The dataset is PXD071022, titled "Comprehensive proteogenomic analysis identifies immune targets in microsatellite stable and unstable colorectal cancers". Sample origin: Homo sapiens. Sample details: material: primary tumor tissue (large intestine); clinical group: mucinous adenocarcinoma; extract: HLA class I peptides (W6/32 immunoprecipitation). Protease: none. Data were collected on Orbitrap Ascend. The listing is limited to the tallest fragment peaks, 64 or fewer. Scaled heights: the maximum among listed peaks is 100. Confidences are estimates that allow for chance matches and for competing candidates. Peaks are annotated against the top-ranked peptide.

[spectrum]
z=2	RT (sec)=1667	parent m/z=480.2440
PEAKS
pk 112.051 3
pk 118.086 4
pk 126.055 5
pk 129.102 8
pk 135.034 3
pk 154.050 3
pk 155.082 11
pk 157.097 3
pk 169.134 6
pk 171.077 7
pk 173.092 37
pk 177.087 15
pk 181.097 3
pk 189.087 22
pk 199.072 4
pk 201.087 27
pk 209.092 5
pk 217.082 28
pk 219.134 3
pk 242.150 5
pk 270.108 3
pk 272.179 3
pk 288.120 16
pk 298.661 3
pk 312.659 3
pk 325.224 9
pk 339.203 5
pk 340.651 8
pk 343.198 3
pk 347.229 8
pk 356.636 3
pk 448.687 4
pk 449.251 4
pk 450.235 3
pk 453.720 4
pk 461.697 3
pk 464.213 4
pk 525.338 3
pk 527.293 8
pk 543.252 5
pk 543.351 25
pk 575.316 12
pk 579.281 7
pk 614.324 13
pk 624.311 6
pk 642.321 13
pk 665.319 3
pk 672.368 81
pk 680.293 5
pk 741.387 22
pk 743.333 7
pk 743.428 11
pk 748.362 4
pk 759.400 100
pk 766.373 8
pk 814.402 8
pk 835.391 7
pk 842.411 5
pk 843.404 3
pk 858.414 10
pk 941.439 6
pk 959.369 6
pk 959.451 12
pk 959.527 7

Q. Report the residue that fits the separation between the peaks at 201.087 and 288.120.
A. It works out to 87.033, which fits serine (S) (residue mass 87.032).

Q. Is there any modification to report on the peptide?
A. No, none to report.

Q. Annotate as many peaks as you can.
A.
  118.086 y1
  173.092 a2
  189.087 int ES-CO
  199.072 int ES-H2O
  201.087 b2
  217.082 int ES
  270.108 b3-H2O
  288.120 b3
  575.316 y5
  672.368 y6
  741.387 y7-H2O
  743.333 b7
  759.400 y7

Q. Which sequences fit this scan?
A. AESPSRDVV - 99%

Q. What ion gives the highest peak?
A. m/z 759.400 is y7: the last 7 residues (SPSRDVV), charge 1+.

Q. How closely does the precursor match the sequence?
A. Error in ppm: +1.5 (calculated m/z 480.2433).

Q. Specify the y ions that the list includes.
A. y1, y5, y6 and y7.

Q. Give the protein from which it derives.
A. BCAS3 microtubule associated cell migration factor (BCAS3, Q9H6U6), residues 867 to 875.